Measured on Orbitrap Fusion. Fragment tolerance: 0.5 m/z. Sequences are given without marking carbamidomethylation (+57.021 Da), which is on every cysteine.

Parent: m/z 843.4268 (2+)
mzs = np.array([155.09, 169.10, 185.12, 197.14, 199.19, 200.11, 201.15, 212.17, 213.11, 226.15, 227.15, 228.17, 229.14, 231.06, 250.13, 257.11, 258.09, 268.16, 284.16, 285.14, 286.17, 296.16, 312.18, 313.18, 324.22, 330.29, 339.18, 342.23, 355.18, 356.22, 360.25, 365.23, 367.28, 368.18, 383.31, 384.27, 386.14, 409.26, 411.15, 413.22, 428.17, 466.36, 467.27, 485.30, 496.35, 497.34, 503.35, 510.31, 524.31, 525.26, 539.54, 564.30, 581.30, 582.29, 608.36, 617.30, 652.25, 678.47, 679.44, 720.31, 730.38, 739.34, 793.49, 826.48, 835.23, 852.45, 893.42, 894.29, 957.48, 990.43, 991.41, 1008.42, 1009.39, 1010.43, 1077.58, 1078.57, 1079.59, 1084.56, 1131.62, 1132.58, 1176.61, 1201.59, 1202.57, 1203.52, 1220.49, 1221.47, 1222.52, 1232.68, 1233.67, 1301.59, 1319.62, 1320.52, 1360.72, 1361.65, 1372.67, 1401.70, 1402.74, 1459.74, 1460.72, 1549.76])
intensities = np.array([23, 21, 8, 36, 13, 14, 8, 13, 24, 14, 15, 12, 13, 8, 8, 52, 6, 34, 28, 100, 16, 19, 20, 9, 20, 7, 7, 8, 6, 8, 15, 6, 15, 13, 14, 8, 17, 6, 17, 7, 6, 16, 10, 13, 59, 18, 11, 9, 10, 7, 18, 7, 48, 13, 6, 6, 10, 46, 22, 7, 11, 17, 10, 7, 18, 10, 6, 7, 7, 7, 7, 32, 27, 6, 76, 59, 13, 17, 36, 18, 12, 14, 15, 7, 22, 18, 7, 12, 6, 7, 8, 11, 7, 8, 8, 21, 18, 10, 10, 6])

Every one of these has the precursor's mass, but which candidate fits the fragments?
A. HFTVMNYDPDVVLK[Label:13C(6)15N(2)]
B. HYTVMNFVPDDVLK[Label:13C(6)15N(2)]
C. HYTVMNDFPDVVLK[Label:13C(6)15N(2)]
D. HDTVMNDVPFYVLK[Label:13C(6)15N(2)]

A
Matched fragment ions of the b and y series: 17 for A, 7 for B, 10 for C and 7 for D.

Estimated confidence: 99%
Assigned peaks:
mz,ion
155.09,y1
250.13,y2-H2O
257.11,a2
268.16,y2
285.14,b2
367.28,y3
386.14,b3
466.36,y4
485.30,b4
564.30,y5-NH3
581.30,y5
582.29,y5 13C
678.47,y6
679.44,y6 13C
730.38,b6
793.49,y7
893.42,b7
990.43,b8-H2O
1008.42,b8
1201.59,y10
1202.57,b10-H2O
1220.49,b10
1221.47,b10 13C
1301.59,b11-H2O
1319.62,b11
1401.70,y12
1402.74,y12 13C